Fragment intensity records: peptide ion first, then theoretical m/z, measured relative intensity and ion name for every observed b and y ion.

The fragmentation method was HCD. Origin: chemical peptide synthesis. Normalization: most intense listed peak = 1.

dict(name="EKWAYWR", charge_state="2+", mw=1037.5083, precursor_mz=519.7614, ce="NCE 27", peaks={781.378: (1.00, "y5"), 595.299: (0.50, "y4"), 524.262: (0.28, "y3"), 455.240: (0.15, "y6++"), 361.198: (0.12, "y2"), 444.224: (0.11, "b3"), 175.119: (0.06, "y1"), 258.145: (0.05, "b2"), 391.193: (0.03, "y5++"), 515.261: (0.03, "b4"), 678.325: (0.01, "b5"), 298.153: (0.01, "y4++"), 864.404: (0.01, "b6"), 909.473: (0.01, "y6")})

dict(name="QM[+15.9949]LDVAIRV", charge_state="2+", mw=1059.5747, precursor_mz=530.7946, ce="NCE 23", peaks={458.309: (1.00, "y4"), 785.488: (0.64, "y7"), 672.404: (0.57, "y6"), 557.377: (0.43, "y5"), 274.187: (0.38, "y2"), 387.271: (0.26, "y3"), 276.101: (0.18, "b2"), 472.255: (0.11, "b8++"), 393.248: (0.06, "y7++"), 466.765: (0.05, "y8++"), 389.185: (0.04, "b3"), 932.523: (0.03, "y8"), 603.281: (0.03, "b5"), 118.086: (0.02, "y1"), 504.212: (0.02, "b4"), 674.318: (0.02, "b6"), 787.402: (0.02, "b7")})

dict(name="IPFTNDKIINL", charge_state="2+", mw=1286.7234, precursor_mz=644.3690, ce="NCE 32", peaks={587.827: (1.00, "y10++"), 929.509: (0.64, "b8"), 930.525: (0.56, "y8"), 246.145: (0.47, "y2"), 816.425: (0.42, "b7"), 1077.594: (0.30, "y9"), 578.822: (0.28, "b10++"), 211.144: (0.26, "b2"), 1042.593: (0.23, "b9"), 1174.647: (0.22, "y10"), 465.258: (0.17, "b8++"), 829.478: (0.13, "y7"), 132.102: (0.09, "y1"), 688.330: (0.09, "b6"), 408.716: (0.08, "b7++"), 521.800: (0.08, "b9++"), 359.229: (0.08, "y3"), 415.243: (0.06, "y7++"), 358.213: (0.06, "b3"), 715.435: (0.05, "y6"), 600.408: (0.05, "y5"), 1156.636: (0.04, "b10"), 573.303: (0.03, "b5"), 472.313: (0.02, "y4"), 539.301: (0.01, "y9++")})

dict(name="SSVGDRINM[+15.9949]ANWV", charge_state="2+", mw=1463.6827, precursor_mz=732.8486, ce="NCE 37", peaks={1161.532: (1.00, "b11"), 602.289: (0.57, "b6"), 829.416: (0.54, "b8"), 304.166: (0.49, "y2"), 1019.509: (0.41, "y8"), 175.071: (0.40, "b2"), 976.452: (0.31, "b9"), 1047.489: (0.31, "b10"), 715.373: (0.23, "b7"), 1134.536: (0.19, "y9"), 488.729: (0.16, "b9++"), 274.140: (0.08, "b3"), 510.258: (0.05, "y8++"), 415.212: (0.04, "b8++"), 1191.557: (0.04, "y10"), 331.161: (0.03, "b4"), 118.086: (0.03, "y1")})

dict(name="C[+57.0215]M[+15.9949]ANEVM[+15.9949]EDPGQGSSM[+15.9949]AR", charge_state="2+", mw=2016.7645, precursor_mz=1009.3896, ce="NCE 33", peaks={906.410: (1.00, "y9"), 308.073: (0.27, "b2"), 622.196: (0.19, "b5"), 624.277: (0.16, "y6"), 379.110: (0.15, "b3"), 1021.437: (0.15, "y10"), 1297.515: (0.15, "y12"), 493.153: (0.12, "b4"), 721.264: (0.09, "b6"), 1150.479: (0.08, "y11"), 480.223: (0.06, "y4"), 1396.583: (0.05, "y13"), 809.357: (0.05, "y8"), 175.119: (0.05, "y1"), 567.255: (0.05, "y5"), 1112.369: (0.05, "b9"), 752.336: (0.04, "y7"), 246.156: (0.03, "y2"), 868.300: (0.02, "b7"), 393.191: (0.02, "y3"), 1639.669: (0.01, "y15"), 997.342: (0.01, "b8"), 1525.626: (0.01, "y14")})

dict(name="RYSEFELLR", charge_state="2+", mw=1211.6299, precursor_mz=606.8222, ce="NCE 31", peaks={175.119: (1.00, "y1"), 812.357: (0.66, "b6"), 925.441: (0.48, "b7"), 401.287: (0.42, "y3"), 1056.536: (0.38, "y8"), 1038.526: (0.35, "b8"), 677.398: (0.27, "y5"), 893.473: (0.25, "y7"), 536.246: (0.25, "b4"), 683.315: (0.13, "b5"), 406.682: (0.05, "b6++"), 288.203: (0.05, "y2"), 806.441: (0.04, "y6"), 320.172: (0.04, "b2"), 463.224: (0.03, "b7++"), 407.204: (0.03, "b3"), 530.330: (0.03, "y4"), 519.766: (0.02, "b8++"), 342.161: (0.01, "b5++")})

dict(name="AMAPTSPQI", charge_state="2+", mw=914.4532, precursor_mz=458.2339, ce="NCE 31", peaks={203.085: (1.00, "b2"), 642.346: (0.21, "y6"), 132.102: (0.18, "y1"), 357.213: (0.13, "y3"), 274.122: (0.11, "b3"), 713.383: (0.08, "y7"), 444.245: (0.04, "y4"), 260.160: (0.03, "y2"), 545.293: (0.03, "y5")})

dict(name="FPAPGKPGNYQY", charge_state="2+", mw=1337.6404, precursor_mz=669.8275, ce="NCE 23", peaks={1023.489: (1.00, "y9"), 316.166: (0.53, "b3"), 596.293: (0.48, "y11++"), 1094.526: (0.41, "y10"), 245.128: (0.40, "b2"), 579.291: (0.36, "b11++"), 512.248: (0.35, "y9++"), 547.767: (0.25, "y10++"), 741.320: (0.20, "y6"), 1029.515: (0.11, "b10"), 598.335: (0.10, "b6"), 310.140: (0.07, "y2"), 926.437: (0.06, "y8"), 866.452: (0.04, "b9"), 182.081: (0.03, "y1"), 1191.579: (0.03, "y11"), 1157.574: (0.03, "b11"), 515.261: (0.03, "b10++"), 413.218: (0.02, "b4"), 473.203: (0.02, "y3"), 470.240: (0.01, "b5"), 869.415: (0.01, "y7")})

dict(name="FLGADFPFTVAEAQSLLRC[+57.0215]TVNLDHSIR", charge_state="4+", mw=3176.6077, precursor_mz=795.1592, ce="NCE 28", peaks={1042.039: (1.00, "y18++"), 843.108: (0.91, "y22+++"), 1264.158: (0.91, "y22++"), 1095.551: (0.76, "b10"), 261.160: (0.73, "b2"), 1006.521: (0.71, "y17++"), 1142.097: (0.51, "y20++"), 1091.573: (0.46, "y19++"), 1215.632: (0.45, "y21++"), 512.294: (0.44, "y4"), 906.481: (0.43, "y15++"), 175.119: (0.36, "y1"), 941.999: (0.35, "y16++"), 318.181: (0.35, "b3"), 842.452: (0.32, "y14++"), 854.448: (0.21, "y7"), 651.314: (0.20, "b6"), 504.245: (0.17, "b5"), 892.130: (0.17, "y23+++"), 742.394: (0.15, "y12++"), 930.473: (0.13, "y24+++"), 627.321: (0.12, "y5"), 685.852: (0.10, "y11++"), 695.029: (0.10, "y18+++"), 1062.533: (0.09, "b19++"), 810.757: (0.09, "y21+++"), 798.936: (0.08, "y13++"), 628.335: (0.08, "y16+++"), 953.516: (0.08, "y8"), 1054.564: (0.08, "y9"), 427.728: (0.07, "y7++"), 1295.631: (0.06, "b12")})

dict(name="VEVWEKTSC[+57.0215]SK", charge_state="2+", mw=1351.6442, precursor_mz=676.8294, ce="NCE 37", peaks={229.118: (1.00, "b2"), 582.255: (0.40, "y5"), 839.393: (0.36, "y7"), 710.350: (0.33, "y6"), 1025.472: (0.31, "y8"), 481.208: (0.23, "y4"), 513.240: (0.17, "y8++"), 394.175: (0.14, "y3"), 328.187: (0.12, "b3"), 234.145: (0.11, "y2"), 1124.541: (0.11, "y9"), 147.113: (0.10, "y1"), 562.774: (0.08, "y9++"), 627.295: (0.04, "y10++"), 514.266: (0.03, "b4"), 1253.583: (0.03, "y10"), 872.451: (0.02, "b7"), 355.679: (0.02, "y6++")})

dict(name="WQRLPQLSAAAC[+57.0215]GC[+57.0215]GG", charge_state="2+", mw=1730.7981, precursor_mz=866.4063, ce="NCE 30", peaks={1222.669: (1.00, "b11"), 1151.632: (0.77, "b10"), 293.091: (0.76, "y3"), 510.144: (0.66, "y5"), 471.246: (0.55, "b3"), 584.330: (0.51, "b4"), 922.526: (0.51, "b7"), 1080.595: (0.46, "b9"), 809.442: (0.45, "b6"), 1382.700: (0.37, "b12"), 1009.558: (0.36, "b8"), 1417.667: (0.33, "y14"), 576.320: (0.31, "b10++"), 1439.721: (0.30, "b13"), 350.113: (0.29, "y4"), 581.181: (0.26, "y6"), 540.801: (0.25, "b9++"), 652.218: (0.21, "y7"), 1148.482: (0.18, "y12"), 505.283: (0.14, "b8++"), 810.287: (0.11, "y9"), 611.838: (0.10, "b11++"), 1261.566: (0.10, "y13"), 691.854: (0.09, "b12++")})

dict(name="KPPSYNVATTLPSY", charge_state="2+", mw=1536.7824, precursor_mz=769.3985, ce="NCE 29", peaks={366.166: (1.00, "y3"), 1172.631: (0.45, "b11"), 269.113: (0.15, "y2"), 1059.547: (0.11, "b10"), 786.414: (0.05, "b7"), 479.250: (0.04, "y4"), 857.452: (0.04, "b8"), 958.499: (0.04, "b9"), 182.081: (0.04, "y1"), 226.155: (0.03, "b2"), 429.229: (0.03, "b8++"), 393.711: (0.02, "b7++"), 687.346: (0.02, "b6"), 573.303: (0.01, "b5"), 1356.716: (0.01, "b13"), 530.277: (0.01, "b10++"), 479.753: (0.01, "b9++"), 410.240: (0.01, "b4"), 635.346: (0.01, "b12++"), 586.819: (0.01, "b11++"), 323.208: (0.01, "b3")})